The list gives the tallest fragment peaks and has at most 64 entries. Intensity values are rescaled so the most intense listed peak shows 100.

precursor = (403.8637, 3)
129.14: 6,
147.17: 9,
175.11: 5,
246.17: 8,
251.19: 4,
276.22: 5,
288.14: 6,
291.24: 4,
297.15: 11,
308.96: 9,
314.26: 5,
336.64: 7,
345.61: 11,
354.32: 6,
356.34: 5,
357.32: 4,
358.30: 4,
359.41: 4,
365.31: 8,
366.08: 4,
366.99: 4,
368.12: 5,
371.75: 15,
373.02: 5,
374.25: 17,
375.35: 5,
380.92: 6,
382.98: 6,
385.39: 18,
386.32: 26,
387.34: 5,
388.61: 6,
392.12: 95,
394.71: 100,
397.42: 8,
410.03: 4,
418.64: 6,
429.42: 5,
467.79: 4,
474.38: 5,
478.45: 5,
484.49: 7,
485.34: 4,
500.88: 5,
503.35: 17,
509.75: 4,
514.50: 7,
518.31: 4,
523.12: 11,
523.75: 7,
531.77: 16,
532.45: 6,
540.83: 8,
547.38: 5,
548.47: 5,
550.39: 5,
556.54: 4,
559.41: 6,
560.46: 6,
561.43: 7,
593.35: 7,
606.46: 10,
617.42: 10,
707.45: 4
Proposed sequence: FKN[+0.9840]SDNEQVK
How sure: strong, 95%
Close rivals: none found
PTMs: deamidation on N3
Theoretical neutral mass: 1208.5673 Da
Explained intensity: 18%
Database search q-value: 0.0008
Source protein: Uncharacterized protein (NWMN_1526, A0A0H3KGW2)
Position in protein: 14-23
Neutral mass: 1208.569 Da
Ions assigned:
mz,ion
147.17,y1+
246.17,y2+
374.25,y3+
503.35,y4+
617.42,y5+
467.79,y8++
531.77,y9++
276.22,b2+
593.35,b5+
297.15,b5++
707.45,b6+
129.14,y1-H2O+
375.35,y3+ isotope

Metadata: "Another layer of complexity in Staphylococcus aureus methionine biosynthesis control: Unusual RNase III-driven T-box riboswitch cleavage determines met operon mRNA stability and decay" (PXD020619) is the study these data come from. Material from Staphylococcus aureus subsp. aureus str. Newman was analysed. Proteolysis: trypsin. Fragmentation was done with CID. Expect fragment mass errors of up to 0.5 m/z.